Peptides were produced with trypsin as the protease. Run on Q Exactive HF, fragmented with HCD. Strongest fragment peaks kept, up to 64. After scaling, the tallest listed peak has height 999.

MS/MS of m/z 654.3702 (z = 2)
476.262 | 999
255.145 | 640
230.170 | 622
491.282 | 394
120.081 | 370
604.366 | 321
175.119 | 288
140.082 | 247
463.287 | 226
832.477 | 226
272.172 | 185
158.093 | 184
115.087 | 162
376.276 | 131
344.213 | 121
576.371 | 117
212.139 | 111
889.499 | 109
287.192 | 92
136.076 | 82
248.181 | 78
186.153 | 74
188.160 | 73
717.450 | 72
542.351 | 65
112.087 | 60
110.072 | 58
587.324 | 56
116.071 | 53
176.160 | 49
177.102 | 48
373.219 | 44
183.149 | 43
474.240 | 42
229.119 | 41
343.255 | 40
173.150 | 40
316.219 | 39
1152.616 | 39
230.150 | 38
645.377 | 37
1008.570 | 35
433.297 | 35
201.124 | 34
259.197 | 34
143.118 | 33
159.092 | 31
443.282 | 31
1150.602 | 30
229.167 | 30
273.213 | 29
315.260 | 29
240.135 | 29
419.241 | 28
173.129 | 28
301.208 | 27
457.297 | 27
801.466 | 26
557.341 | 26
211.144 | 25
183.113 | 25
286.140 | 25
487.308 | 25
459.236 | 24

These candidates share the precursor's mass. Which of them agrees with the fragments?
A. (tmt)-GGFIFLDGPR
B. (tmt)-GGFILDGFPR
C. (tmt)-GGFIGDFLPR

(tmt)-GGFILDGFPR, candidate B. Series b and y, matched ions: 6 for A, 11 for B and 6 for C.

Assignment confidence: 99%
Labelled peaks: immonium R-NH3 (112.09), immonium F (120.08), y1-NH3 (158.09), y1 (175.12), internal LD-CO (201.12), internal LD (229.12), cleaved tag (230.17), y2-NH3 (255.15), a1 (259.20), y2 (272.17), internal LDG (286.14), b1 (287.19), a2 (316.22), b2 (344.21), y3 (419.24), y4-NH3 (459.24), a3 (463.29), y4 (476.26), b3 (491.28), a4 (576.37), b4 (604.37), b5 (717.45), b6 (832.48), b7 (889.50)